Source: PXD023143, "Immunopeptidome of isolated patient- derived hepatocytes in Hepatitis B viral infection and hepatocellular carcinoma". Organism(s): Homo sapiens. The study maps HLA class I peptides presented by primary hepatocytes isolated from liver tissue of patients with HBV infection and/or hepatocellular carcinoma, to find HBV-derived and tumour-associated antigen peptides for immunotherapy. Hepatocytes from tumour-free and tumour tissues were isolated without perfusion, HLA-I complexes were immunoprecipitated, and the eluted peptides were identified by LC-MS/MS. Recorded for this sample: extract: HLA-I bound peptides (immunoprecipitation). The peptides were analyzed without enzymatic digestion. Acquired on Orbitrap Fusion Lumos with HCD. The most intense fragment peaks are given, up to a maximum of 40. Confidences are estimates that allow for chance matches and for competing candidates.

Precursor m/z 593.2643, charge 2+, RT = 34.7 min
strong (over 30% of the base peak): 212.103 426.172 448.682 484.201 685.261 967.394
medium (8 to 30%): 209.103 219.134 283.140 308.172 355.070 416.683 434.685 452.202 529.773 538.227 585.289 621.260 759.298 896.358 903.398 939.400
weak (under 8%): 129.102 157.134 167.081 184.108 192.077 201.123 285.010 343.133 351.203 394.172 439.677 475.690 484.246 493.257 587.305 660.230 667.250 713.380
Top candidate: AHVDDM(ox)PNALS
Estimated confidence: almost certain
Mods: oxidation on M6 | Elemental formula: C48H76N14O19S | Theoretical neutral mass: 1184.5132 Da | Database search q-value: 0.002 | Source protein: Hemoglobin subunit alpha (HBA1, P69905) | Organism: Homo sapiens | Stretches of unproven order: A1-H2, P7-N8, L10-S11
Peak identities:
mz,ion
219.134,y2
209.103,b2
308.172,b3
538.227,b5
685.261,b6
343.133,b6^2+
896.358,b8
448.682,b8^2+
967.394,b9
484.201,b9^2+
201.123,y2-H2O
484.246,y5-NH3
621.260,b6-CH4SO
667.250,b6-H2O
439.677,b8-H2O^2+
903.398,b9-CH4SO
475.690,b9-NH3^2+
939.400,a9
184.108,int(PN-CO)
212.103,int(PN)
283.140,int(PNA)